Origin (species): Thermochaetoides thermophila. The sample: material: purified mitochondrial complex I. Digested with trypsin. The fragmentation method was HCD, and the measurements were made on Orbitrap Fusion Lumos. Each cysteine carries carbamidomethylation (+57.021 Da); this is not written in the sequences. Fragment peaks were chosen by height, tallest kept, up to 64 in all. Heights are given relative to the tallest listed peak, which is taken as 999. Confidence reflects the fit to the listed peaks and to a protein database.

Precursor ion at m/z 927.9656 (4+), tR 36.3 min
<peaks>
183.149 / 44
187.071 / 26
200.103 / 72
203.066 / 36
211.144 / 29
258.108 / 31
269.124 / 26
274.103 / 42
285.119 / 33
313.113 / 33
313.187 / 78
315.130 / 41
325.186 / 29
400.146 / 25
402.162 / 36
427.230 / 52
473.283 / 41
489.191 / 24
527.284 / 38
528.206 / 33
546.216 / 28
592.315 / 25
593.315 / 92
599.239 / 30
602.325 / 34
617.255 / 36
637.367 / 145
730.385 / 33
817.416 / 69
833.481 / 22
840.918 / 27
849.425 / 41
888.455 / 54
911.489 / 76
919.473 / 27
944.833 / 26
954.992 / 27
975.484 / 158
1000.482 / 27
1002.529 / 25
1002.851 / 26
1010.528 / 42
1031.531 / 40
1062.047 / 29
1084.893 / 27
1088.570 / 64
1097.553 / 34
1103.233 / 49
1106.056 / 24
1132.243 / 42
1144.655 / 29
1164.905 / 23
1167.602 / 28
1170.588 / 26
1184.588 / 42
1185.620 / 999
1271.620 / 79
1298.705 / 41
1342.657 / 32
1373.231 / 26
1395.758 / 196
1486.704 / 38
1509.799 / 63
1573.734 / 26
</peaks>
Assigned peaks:
m/z 473.28: y4
m/z 602.33: y5 +E
m/z 730.39: y6 +Q
m/z 817.42: y7 +S
m/z 888.46: y8 +A
m/z 975.48: y9 +S
m/z 1088.57: y10 +L
m/z 1185.62: y11 +P
m/z 593.32: y11++
m/z 1298.71: y12 +L
m/z 1395.76: y13 +P
m/z 1509.80: y14 +N
m/z 911.49: y17++ +PSK
m/z 1002.53: y29+++
m/z 1031.53: y30+++ +S
m/z 1103.23: y33+++ +GSA
m/z 1132.24: y34+++ +S
m/z 1170.59: y35+++ +D
m/z 200.10: b3 +GAA
m/z 315.13: b4 +D
m/z 402.16: b5 +S
m/z 546.22: b7 +GS
m/z 617.26: b8 +A
m/z 1167.60: y11-H2O
m/z 528.21: b7-H2O
m/z 599.24: b8-H2O
m/z 183.15: LP-CO internal
m/z 187.07: AD internal
m/z 203.07: DS internal
m/z 211.14: LP internal
m/z 258.11: QE internal
m/z 274.10: ADS internal
m/z 313.19: PSK internal
m/z 325.19: NPL internal
m/z 427.23: PSKN internal
m/z 637.37: PSKNPL internal
Match: GAADSGSASSSSGAEAERLPVPSKNPLPLSASQEAQVR (confidence 90%)
Mods: none; Molecular formula: C153H254N48O59; Calculated monoisotopic mass: 3707.8351 Da; Precursor error: -0.5 ppm; Matched intensity: 77%; Bond coverage: 18 of 37; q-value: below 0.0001; From protein: COX assembly mitochondrial protein (CTHT_0060600, G0SF29); Organism: Chaetomium thermophilum; Residues whose order the peaks leave open: G1-A3, G6-S7, S10-V21, P22-K24, A35-R38